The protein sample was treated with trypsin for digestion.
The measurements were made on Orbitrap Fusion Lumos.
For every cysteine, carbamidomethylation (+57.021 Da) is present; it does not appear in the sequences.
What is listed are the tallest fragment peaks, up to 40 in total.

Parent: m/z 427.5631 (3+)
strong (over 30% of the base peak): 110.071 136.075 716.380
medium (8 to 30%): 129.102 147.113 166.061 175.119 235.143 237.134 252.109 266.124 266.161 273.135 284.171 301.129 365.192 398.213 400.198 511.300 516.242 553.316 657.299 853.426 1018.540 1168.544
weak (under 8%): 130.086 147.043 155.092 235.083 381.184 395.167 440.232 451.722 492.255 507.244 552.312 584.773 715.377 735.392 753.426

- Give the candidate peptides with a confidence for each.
  YVHQELLNHK
Chance of being right: 99%
Alternative assignments: none in contention

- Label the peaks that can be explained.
  110.071 = H immonium, 136.075 = Y immonium, 1018.540 = y8, 511.300 = y4, 235.143 = a2, 398.213 = y3, 237.134 = internal VH, 284.171 = y2, 266.124 = internal HQ, 400.198 = b3, 129.102 = y1-H2O, 365.192 = internal VHQ, 657.299 = b5, 147.113 = y1, 266.161 = y2-H2O, 252.109 = internal NH, 395.167 = internal HQE, 381.184 = y3-NH3, 753.426 = y6, 130.086 = y1-NH3

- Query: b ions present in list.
  b3 and b5.

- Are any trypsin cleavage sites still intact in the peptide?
  No, none.

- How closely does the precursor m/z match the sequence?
  The m/z calculates to 427.5630, so the error is +0.1 ppm.

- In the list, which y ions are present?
  y1, y2, y3, y4, y6 and y8.